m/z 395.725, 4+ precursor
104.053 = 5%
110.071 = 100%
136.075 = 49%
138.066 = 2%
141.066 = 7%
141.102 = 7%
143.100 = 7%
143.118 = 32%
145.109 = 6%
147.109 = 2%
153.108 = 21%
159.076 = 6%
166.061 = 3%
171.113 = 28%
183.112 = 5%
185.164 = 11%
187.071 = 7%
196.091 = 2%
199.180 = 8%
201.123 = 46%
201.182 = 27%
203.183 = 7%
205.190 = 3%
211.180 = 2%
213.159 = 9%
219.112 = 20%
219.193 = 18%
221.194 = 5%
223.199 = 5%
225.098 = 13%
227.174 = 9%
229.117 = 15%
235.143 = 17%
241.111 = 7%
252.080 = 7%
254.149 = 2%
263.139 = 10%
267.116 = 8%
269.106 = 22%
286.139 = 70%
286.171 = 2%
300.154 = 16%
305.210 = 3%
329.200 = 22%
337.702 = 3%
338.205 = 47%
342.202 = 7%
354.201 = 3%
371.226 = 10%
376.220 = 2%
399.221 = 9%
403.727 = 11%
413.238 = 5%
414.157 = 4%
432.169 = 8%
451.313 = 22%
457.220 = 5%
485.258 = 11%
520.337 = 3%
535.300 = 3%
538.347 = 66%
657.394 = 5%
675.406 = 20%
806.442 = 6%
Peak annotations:
  451.313 y1 +K(itraq8)
  538.347 y2 +S
  675.406 y3 +H
  338.205 y3++
  806.442 y4 +M
  403.727 y4++
  485.258 y5++ +Y
  171.113 b2 +VA
  286.139 b3 +D
  399.221 b4 +L
  520.337 y2-H2O
  657.394 y3-H2O
  329.200 y3-H2O++
  143.118 a2
  371.226 a4
  159.076 int AD-CO
  185.164 int LV-CO
  187.071 int AD
  199.180 int LL-CO
  201.123 int DL-CO
  213.159 int LV
  225.098 int HS
  227.174 int LL
  229.117 int DL
  235.143 int VY-CO
  241.111 int MH-CO
  263.139 int VY
  269.106 int MH
  300.154 int ADL
  342.202 int DLL
  376.220 int LVY
  413.238 int ADLL
  432.169 int YMH
  104.053 immonium M
  110.071 immonium H
  136.075 immonium Y
  305.210 cleaved tag
Sequences that fit:
* VADLLVYMHSK(itraq8), 99%
PTMs: an iTRAQ 8-plex tag on K11 | Formula: C65[13C]7H118N17[15N]O19S | Calculated monoisotopic mass: 1578.8747 Da | Intensity explained: 80% | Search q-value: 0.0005 | Protein: glyceraldehyde-3-phosphate dehydrogenase (phosphorylating) (Q8AY85) | Position in protein: 193-203 | Taxon: Ctenopharyngodon idella | Precursor neutral mass: 1578.871 Da | Order not shown by the fragments: V1-A2, L5-V6

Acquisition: The specimen is from Ctenopharyngodon idella. Digest: trypsin. Tandem mass spectra were obtained on Q Exactive.